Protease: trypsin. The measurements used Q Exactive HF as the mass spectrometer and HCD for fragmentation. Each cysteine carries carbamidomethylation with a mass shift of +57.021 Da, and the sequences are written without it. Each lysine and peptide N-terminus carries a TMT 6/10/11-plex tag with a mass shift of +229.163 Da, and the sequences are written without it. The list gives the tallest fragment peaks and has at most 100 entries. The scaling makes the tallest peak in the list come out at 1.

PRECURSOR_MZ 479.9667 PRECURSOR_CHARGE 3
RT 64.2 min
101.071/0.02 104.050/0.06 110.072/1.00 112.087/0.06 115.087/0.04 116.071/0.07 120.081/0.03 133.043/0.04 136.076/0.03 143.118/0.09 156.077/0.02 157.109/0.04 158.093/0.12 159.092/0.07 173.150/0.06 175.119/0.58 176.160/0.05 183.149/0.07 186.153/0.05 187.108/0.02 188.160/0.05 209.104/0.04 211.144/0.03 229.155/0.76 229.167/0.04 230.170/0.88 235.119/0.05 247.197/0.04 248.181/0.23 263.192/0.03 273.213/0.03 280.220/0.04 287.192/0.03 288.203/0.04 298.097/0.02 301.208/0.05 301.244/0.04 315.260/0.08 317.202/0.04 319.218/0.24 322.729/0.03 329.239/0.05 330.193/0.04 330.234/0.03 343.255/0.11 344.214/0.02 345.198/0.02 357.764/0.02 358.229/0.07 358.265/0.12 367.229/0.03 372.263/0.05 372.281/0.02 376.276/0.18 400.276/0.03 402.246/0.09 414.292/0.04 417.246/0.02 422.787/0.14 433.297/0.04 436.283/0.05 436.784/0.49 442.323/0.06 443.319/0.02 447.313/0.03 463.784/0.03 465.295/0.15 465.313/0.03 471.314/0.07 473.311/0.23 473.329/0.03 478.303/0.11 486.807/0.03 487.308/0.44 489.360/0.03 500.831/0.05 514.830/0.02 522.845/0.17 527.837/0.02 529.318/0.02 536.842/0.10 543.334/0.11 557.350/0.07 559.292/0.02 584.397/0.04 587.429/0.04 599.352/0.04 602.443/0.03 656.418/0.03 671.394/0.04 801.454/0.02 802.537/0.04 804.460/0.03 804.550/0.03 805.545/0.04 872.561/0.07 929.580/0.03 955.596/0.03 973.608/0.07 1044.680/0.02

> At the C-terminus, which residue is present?
L/I = leucine or isoleucine.

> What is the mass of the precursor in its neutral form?
Neutral mass: 1436.878 Da; formula: (m/z − 1.00728) × 3.

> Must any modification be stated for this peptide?
Nope.

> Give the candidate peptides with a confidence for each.
- KGVETVHPL 98%

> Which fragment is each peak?
- 110.072: imm H
- 211.144: y2-H2O
- 229.155: y2
- 230.170: intact tag
- 322.729: b2 2+
- 372.263: b3 2+
- 436.784: b4 2+
- 478.303: b5-H2O 2+
- 487.308: b5 2+
- 527.837: b6-H2O 2+
- 536.842: b6 2+
- 587.429: b1
- 872.561: b4
- 955.596: b5-H2O
- 973.608: b5

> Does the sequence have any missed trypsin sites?
1: after K1.